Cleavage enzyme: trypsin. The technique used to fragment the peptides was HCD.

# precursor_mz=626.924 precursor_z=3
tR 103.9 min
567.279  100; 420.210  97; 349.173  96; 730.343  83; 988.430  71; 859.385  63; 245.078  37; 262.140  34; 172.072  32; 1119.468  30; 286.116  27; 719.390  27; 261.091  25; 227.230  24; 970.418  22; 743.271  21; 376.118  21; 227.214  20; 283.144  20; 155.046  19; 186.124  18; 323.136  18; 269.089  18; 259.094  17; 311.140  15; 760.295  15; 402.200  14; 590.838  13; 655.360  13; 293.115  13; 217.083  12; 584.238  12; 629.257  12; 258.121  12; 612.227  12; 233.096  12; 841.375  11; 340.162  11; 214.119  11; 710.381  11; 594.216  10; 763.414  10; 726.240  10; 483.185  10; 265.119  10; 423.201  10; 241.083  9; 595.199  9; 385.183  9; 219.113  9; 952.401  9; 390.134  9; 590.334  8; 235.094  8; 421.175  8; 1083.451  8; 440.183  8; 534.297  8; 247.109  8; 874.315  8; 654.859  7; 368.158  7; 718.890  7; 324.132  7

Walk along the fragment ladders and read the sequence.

Precursor neutral mass is 1877.750 Da (m/z 626.924, charge state 3+).

For the y series, read from the C-terminus and start from water plus a proton (19.018):
y2 262.140: +243.122 = tentatively D + K, or R + S, order unknown
y3 349.173: +87.033 = S
y4 420.210: +71.037 = A
y5 567.279: +147.069 = F
y6 730.343: +163.064 = Y
y7 859.385: +129.042 = E
y8 988.430: +129.045 = E
y9 1119.468: +131.038 = M
Taking the last y ion from MH+ leaves 759.29 = a gap of unknown composition

Here is the b series, read from the N-terminus and starting from a proton (1.007):
b2 172.072: +171.065 = tentatively G + N, order unknown
b3 286.116: +114.044 = N
b4 385.183: +99.067 = V
b6 629.257: +244.074 = tentatively D + E, or M(+15.99) + P, order unknown
b7 760.295: +131.038 = M

Partial sequence: <gap 171.065>NV<gap 244.074>MMEEYFAS<gap 243.122>.

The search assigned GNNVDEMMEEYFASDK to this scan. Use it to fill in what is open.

Gap 171.065 -> GN (171.064)
Gap 244.074 -> DE (244.070)
Gap 243.122 -> DK (243.122)
Total: 1877.745 Da calculated, 1877.750 Da from the precursor.

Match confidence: 0.99
Matched peaks:
b2-NH3	155.046
b2	172.072
internal-NV-CO	186.124
internal-NV	214.119
internal-DE-CO	217.083
internal-FA	219.113
internal-EM-CO	233.096
internal-EE-H2O	241.083
internal-DE	245.078
a3	258.121
internal-EE	259.094
internal-EM	261.091
y2	262.140
internal-EY-CO	265.119
b3-NH3	269.089
internal-YF-CO	283.144
b3	286.116
internal-EY	293.115
internal-YF	311.140
y3	349.173
b4-NH3	368.158
internal-DEM	376.118
b4	385.183
internal-MEE	390.134
y4-H2O	402.200
y4	420.210
internal-FASD	421.175
internal-EYF	440.183
b5-NH3	483.185
y5	567.279
b6-NH3	612.227
b6	629.257
y6	730.343
b7-NH3	743.271
b7	760.295
y7-H2O	841.375
y7	859.385
b8-NH3	874.315
y8-H2O	970.418
y8	988.430
y9	1119.468